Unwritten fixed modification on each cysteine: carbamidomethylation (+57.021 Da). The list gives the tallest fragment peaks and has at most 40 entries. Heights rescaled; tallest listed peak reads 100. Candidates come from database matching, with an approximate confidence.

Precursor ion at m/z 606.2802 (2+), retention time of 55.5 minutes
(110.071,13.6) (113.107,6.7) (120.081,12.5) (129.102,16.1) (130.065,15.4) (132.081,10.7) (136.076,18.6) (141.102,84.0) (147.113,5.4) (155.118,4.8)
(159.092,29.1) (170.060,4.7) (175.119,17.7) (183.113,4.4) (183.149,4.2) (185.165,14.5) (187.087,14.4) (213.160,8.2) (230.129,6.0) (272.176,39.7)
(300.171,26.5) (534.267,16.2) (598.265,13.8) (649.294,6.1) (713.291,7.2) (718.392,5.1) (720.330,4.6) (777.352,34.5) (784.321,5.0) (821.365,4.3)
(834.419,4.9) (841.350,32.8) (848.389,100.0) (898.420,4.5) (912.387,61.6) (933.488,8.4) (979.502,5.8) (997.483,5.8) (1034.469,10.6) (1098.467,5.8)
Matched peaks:
175.119  y1 +R
598.265  y4 +FM[Oxidation]E
713.291  y5 +D
841.350  y7 +GA
912.387  y8 +A
1098.467  y9 +W
300.171  b2 +IW
534.267  y4-CH4SO
649.294  y5-CH4SO
720.330  y6-CH4SO
777.352  y7-CH4SO
848.389  y8-CH4SO
1034.469  y9-CH4SO
272.176  a2
120.081  Imm-F
159.092  Imm-W
Likeliest peptide: IWAGADFM[Oxidation]ER [99%]
Precursor error: +1.4 ppm | Observed mass: 1210.546 Da | Stretches of unproven order: G4-A5, F7-E9

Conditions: Digestion enzyme: trypsin. Data were collected with HCD fragmentation on Orbitrap Exploris 480.